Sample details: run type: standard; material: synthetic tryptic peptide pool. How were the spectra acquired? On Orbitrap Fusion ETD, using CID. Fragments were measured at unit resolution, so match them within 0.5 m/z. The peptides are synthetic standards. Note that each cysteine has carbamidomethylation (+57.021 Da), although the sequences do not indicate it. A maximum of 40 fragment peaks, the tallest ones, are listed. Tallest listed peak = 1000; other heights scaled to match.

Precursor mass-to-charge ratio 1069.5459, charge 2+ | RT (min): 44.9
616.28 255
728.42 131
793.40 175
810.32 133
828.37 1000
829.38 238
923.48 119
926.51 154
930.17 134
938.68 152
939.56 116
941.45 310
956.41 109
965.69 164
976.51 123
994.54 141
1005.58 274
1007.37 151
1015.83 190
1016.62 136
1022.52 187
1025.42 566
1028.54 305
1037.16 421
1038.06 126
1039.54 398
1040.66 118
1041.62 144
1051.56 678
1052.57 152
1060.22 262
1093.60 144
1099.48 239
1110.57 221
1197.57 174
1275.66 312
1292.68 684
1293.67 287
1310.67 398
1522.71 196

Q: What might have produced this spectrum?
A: QAEIAHLYIASLPDPQEATA
P(correct): 99%

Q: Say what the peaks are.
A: y6 (616.28), y8-H2O (810.32), y8 (828.37), y8 isotope (829.38), y9-H2O (923.48), b8 (926.51), y9 (941.45), y19(2+) (1005.58), b9-NH3 (1022.52), y10 (1028.54), b9 (1039.54), b9 isotope (1040.66), b10-NH3 (1093.60), y11 (1099.48), b10 (1110.57), b11 (1197.57), b12-H2O (1292.68), b12 (1310.67), b14 (1522.71)

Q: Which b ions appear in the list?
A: b8, b9, b10, b11, b12 and b14.